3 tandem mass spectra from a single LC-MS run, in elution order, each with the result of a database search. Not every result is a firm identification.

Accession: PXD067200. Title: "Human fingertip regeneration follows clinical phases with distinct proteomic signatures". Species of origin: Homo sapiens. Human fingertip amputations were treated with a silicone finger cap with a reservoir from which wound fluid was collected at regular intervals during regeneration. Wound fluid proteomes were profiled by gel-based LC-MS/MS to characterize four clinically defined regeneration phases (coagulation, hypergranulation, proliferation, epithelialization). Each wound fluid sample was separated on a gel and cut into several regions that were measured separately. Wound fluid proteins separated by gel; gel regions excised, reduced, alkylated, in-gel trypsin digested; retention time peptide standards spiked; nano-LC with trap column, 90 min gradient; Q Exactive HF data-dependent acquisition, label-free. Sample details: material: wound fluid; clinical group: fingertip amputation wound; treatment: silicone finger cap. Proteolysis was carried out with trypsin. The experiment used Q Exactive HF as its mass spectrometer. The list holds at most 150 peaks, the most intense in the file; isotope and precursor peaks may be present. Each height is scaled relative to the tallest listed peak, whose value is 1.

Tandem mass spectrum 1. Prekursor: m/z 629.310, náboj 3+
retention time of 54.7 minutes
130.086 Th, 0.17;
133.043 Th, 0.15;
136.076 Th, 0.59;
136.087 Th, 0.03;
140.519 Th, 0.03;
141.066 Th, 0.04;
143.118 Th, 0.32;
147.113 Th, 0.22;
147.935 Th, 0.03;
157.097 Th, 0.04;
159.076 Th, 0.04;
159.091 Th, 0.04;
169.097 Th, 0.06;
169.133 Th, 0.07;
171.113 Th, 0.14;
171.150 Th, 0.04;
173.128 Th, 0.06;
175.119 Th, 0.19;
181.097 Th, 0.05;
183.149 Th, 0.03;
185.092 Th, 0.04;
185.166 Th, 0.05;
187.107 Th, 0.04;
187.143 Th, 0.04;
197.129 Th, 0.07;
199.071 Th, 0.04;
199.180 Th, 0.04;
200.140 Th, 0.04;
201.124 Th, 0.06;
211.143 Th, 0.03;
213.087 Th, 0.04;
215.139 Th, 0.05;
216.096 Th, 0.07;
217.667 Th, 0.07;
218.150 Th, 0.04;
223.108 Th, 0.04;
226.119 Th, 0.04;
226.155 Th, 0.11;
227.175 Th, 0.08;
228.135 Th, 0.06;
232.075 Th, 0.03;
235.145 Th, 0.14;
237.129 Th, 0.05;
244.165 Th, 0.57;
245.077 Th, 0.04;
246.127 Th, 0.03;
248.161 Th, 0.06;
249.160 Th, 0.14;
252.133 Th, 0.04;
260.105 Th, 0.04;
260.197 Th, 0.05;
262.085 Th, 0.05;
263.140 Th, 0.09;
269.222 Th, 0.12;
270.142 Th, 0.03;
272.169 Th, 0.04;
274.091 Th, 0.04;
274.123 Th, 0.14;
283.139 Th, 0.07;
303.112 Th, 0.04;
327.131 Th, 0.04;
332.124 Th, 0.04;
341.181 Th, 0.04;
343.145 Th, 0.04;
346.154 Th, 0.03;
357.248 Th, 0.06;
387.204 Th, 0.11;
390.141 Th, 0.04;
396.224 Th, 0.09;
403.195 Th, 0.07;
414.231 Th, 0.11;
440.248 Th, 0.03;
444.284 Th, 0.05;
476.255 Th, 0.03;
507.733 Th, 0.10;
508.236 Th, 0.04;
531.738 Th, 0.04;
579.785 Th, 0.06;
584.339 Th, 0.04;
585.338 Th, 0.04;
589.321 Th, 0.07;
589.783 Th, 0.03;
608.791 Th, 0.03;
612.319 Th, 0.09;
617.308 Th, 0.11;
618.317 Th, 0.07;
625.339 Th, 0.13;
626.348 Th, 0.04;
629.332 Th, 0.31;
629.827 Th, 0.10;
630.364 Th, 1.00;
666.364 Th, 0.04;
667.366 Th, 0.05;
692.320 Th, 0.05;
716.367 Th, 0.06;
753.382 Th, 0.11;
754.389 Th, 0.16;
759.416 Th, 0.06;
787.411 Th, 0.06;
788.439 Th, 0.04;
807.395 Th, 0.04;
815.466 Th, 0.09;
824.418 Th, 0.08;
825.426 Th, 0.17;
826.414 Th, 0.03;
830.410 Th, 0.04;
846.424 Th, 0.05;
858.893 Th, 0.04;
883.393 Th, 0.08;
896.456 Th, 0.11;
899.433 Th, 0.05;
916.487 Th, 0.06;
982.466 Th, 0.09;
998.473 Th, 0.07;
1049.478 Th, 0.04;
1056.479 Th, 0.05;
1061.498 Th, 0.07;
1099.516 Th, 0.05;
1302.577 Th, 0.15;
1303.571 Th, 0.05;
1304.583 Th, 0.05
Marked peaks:
mz,ion
147.113,y1+
244.165,y2+
617.308,y5+
787.411,y7+
1302.577,y11+
171.113,b2+
228.135,b3+
584.339,b6+
1099.516,b10+
130.086,y1-NH3+
226.155,y2-H2O+
440.248,y4-NH3+
899.433,y8-NH3+
143.118,a2+
200.140,a3+
414.231,internal GDKL
133.043,Imm-C(cam)
1303.571,y11+ isotope
1304.583,y11+ 2nd isotope
Sequence: AVGDKLPEC[Carbamidomethyl]EAVC[Carbamidomethyl]GK[Formyl]PK
Certainty: probable, 90%
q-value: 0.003
Observed mass: 1884.908 Da

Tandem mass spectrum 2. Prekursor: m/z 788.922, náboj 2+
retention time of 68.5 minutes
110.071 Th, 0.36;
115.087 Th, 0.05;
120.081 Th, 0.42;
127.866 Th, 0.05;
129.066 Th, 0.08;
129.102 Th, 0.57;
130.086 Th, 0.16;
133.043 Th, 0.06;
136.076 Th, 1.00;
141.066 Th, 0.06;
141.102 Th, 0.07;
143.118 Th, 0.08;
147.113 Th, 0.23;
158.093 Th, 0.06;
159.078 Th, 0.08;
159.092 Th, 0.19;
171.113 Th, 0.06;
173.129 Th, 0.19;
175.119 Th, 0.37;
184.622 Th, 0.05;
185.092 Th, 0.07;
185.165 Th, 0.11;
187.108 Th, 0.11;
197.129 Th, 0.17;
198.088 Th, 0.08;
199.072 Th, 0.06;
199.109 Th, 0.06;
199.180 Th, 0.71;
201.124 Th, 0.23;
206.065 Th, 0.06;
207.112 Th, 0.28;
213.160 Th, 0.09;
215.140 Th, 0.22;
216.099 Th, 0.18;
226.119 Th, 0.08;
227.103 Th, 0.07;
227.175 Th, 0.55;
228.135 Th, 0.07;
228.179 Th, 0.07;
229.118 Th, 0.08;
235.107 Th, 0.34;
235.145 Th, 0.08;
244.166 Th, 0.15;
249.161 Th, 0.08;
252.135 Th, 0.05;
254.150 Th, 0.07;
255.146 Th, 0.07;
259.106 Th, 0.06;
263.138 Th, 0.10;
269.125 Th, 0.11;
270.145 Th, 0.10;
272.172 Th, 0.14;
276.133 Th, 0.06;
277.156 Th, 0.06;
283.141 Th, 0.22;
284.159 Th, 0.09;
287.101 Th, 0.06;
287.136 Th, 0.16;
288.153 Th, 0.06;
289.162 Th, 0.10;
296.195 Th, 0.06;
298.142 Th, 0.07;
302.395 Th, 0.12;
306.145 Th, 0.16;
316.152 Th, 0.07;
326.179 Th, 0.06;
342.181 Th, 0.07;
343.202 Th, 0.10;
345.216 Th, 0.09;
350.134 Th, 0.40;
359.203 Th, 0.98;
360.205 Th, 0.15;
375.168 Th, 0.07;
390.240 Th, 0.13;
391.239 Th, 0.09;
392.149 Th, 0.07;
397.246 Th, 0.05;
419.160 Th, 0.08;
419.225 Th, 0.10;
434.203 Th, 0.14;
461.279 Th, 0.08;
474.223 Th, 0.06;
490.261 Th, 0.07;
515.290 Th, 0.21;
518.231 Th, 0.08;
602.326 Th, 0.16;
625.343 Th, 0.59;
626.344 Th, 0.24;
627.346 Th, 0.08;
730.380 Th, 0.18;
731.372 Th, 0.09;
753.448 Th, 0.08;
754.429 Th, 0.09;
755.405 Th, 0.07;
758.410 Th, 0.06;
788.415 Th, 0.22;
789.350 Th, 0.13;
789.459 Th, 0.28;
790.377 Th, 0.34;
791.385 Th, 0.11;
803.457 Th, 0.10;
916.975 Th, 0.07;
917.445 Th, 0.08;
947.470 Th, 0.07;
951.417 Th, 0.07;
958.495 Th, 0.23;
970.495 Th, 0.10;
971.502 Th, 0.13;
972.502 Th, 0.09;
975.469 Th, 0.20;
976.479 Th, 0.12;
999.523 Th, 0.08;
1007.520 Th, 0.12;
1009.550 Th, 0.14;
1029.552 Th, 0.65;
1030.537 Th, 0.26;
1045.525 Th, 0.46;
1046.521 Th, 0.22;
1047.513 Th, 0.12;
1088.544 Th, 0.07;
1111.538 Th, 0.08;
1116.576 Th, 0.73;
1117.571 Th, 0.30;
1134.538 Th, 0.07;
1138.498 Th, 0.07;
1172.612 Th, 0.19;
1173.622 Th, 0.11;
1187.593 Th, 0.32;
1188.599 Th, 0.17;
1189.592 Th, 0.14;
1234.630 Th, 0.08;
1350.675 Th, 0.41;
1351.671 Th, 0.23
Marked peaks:
mz,ion
175.119,y1+
359.203,y3+
515.290,y5+
602.326,y6+
730.380,y7+
958.495,y9+
1045.525,y10+
1116.576,y11+
1187.593,y12+
1350.675,y13+
227.175,b2+
390.240,b3+
461.279,b4+
158.093,y1-NH3+
342.181,y3-NH3+
199.180,a2+
254.150,internal GVP
284.159,internal VPS
298.142,internal SS[Formyl]L-H2O
306.145,internal YAA
316.152,internal SS[Formyl]L
136.076,Imm-Y
228.179,b2+ isotope
360.205,y3+ isotope
1046.521,y10+ isotope
1117.571,y11+ isotope
1188.599,y12+ isotope
1351.671,y13+ isotope
Sequence: LIYAASS[Formyl]LQSGVPSR
Certainty: probable, 85%
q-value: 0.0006
Observed mass: 1575.829 Da

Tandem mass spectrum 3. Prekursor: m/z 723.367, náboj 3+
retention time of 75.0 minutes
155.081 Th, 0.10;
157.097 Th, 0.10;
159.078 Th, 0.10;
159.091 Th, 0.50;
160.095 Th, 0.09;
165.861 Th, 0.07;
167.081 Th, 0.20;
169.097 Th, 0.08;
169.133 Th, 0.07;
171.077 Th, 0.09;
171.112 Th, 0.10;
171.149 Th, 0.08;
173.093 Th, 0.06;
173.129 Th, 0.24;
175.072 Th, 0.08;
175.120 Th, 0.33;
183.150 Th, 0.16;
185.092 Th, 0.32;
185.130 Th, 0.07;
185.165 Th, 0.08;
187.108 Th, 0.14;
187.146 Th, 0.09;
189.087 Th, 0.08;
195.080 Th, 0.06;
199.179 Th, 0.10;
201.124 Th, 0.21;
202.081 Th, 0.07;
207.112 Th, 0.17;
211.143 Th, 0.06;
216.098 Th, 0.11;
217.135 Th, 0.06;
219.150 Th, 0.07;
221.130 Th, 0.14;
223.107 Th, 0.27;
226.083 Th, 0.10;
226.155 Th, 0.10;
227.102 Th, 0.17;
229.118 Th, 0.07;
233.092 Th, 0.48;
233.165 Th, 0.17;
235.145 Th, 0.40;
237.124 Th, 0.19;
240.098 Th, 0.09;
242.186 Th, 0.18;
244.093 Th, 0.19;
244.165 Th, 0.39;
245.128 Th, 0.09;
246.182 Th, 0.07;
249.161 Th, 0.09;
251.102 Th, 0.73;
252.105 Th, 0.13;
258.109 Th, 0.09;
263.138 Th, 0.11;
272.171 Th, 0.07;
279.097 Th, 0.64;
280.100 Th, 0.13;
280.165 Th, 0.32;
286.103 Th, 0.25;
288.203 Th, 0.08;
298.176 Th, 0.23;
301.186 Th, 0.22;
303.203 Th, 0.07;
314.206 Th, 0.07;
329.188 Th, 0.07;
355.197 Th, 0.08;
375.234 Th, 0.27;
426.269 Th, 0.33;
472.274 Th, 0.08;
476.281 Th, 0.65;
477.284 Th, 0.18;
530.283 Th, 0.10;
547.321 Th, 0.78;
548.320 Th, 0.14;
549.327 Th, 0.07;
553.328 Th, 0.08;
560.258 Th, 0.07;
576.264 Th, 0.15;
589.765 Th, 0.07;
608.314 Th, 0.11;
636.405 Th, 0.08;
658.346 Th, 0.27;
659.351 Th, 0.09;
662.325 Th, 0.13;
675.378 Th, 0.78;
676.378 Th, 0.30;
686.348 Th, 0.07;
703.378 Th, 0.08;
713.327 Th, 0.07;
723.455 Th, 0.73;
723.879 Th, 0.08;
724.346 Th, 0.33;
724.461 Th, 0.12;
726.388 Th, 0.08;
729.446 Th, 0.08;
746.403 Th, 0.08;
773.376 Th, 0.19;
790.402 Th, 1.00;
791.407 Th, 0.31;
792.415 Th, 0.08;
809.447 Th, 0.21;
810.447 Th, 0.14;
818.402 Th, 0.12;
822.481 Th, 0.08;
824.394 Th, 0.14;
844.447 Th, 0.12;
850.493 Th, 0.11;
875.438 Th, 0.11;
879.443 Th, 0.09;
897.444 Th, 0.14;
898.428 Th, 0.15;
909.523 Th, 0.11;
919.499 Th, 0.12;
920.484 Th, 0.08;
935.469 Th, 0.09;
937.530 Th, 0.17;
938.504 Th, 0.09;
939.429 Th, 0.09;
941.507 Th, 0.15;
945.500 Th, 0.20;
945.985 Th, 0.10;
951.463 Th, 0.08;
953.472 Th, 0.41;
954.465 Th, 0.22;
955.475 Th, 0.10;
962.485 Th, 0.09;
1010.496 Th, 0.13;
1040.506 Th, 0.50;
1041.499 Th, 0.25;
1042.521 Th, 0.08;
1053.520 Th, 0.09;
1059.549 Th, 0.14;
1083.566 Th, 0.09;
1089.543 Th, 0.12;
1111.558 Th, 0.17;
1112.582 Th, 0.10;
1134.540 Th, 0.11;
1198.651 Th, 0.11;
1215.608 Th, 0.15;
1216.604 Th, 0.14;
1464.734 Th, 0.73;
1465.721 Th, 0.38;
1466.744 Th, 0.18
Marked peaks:
mz,ion
175.120,y1+
288.203,y2+
375.234,y3+
476.281,y4+
547.321,y5+
675.378,y6+
790.402,y7+
953.472,y8+
1040.506,y9+
1464.734,y13+
945.500,y17++
279.097,b2+
576.264,b5+
1215.608,b11+
608.314,b11++
897.444,b16++
530.283,y5-NH3+
658.346,y6-NH3+
329.188,y6-H2O++
773.376,y7-NH3+
935.469,y8-H2O+
844.447,y15-H2O++
686.348,b6-H2O+
1111.558,b10-NH3+
251.102,a2+
155.081,internal AT-H2O
157.097,internal PS-CO
167.081,internal PS-H2O
169.097,internal VS-H2O
171.077,internal TS-H2O
173.093,internal AT
173.129,internal SL-CO
183.150,internal PL-CO
185.092,internal PS
187.108,internal VS
189.087,internal TS
201.124,internal SL
211.143,internal PL
216.098,internal DQ-CO
226.155,internal KP
229.118,internal LS[Formyl]
242.186,internal LK
244.093,internal DQ
280.165,internal PSL-H2O
298.176,internal PSL
426.269,internal PSLK
636.405,internal PSLKPL
252.105,a2+ isotope
280.100,b2+ isotope
477.284,y4+ isotope
548.320,y5+ isotope
549.327,y5+ 2nd isotope
659.351,y6-NH3+ isotope
676.378,y6+ isotope
791.407,y7+ isotope
792.415,y7+ 2nd isotope
1216.604,b11+ isotope
Sequence: YDPSLKPLS[Formyl]VSYDQATSLR
Certainty: likely, 75%
Alternatives: YDPSLK[Formyl]PLSVSYDQATSLR (unlikely, 5%)
Localization is not certain.
Observed mass: 2167.079 Da